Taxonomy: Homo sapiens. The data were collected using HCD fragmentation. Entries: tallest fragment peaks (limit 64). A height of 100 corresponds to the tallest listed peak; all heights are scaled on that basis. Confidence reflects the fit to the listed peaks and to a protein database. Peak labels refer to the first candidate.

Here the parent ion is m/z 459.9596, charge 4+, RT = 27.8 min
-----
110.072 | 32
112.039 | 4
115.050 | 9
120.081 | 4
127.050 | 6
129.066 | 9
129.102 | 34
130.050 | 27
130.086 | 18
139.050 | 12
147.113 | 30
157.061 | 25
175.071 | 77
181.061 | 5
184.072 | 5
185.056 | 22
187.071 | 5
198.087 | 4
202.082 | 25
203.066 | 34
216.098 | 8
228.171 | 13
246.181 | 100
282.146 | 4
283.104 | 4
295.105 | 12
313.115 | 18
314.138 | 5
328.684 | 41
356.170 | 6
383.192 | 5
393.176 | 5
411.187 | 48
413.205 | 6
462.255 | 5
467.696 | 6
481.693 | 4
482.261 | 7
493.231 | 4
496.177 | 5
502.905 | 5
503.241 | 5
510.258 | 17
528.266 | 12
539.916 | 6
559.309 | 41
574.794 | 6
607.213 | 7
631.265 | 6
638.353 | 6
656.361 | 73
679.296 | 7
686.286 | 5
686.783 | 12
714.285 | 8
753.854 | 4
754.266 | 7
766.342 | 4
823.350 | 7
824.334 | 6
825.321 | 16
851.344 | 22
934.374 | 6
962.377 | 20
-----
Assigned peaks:
110.072  imm H
120.081  imm F
129.102  y1-H2O
130.086  y1-NH3
147.113  y1
184.072  b2-H2O
185.056  b2-NH3
187.071  internal Q[Deamidated]G
202.082  b2
228.171  y2-H2O
246.181  y2
282.146  internal PPS
313.115  b3-H2O
328.684  y6++
356.170  internal HFA
411.187  internal PPSE
413.205  internal PSEV
462.255  y4
493.231  internal HFAH
502.905  y14+++
503.241  y14+++ M+1
510.258  internal PPSEV
559.309  y5
574.794  y10++
638.353  y6-H2O
656.361  y6
753.854  y14++
Ranking:
  NSQ[Deamidated]GDGEHFAHPPSEVK [55%]
  N[Deamidated]SQGDGEHFAHPPSEVK [40%]
Positional isomers that this scan does not fully resolve.
Protein match: Cilia- and flagella-associated protein 36 (CFAP36, Q96G28) | Protein positions: 200-216 | Species: Homo sapiens | Precursor neutral mass: 1835.809 Da